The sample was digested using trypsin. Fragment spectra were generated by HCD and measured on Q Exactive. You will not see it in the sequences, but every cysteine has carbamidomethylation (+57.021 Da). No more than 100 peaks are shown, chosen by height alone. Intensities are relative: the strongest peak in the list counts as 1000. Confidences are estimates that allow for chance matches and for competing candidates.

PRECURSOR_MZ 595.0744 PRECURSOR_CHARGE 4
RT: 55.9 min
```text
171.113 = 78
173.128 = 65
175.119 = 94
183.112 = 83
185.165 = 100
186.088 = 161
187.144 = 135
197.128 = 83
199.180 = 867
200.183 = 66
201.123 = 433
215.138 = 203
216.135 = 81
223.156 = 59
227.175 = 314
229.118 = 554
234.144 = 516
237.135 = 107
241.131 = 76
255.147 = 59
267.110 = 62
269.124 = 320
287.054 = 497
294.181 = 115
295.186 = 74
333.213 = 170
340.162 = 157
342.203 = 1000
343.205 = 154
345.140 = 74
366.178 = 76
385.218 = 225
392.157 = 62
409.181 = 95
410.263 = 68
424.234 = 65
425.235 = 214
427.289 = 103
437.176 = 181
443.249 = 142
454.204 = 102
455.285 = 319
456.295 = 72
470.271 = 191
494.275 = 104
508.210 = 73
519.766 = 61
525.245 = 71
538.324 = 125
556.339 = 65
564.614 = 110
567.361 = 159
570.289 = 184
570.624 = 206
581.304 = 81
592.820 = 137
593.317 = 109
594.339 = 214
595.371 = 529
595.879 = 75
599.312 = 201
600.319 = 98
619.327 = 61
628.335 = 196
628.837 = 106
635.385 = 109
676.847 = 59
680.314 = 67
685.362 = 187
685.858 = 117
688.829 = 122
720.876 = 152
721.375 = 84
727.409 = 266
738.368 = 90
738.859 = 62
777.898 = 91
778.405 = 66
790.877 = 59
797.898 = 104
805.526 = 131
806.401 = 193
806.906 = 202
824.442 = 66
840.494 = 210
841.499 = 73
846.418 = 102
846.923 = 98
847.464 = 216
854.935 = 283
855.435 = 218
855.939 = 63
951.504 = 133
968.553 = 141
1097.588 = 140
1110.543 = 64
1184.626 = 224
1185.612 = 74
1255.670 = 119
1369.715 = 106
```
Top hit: none found
Neutral mass: 2376.268 Da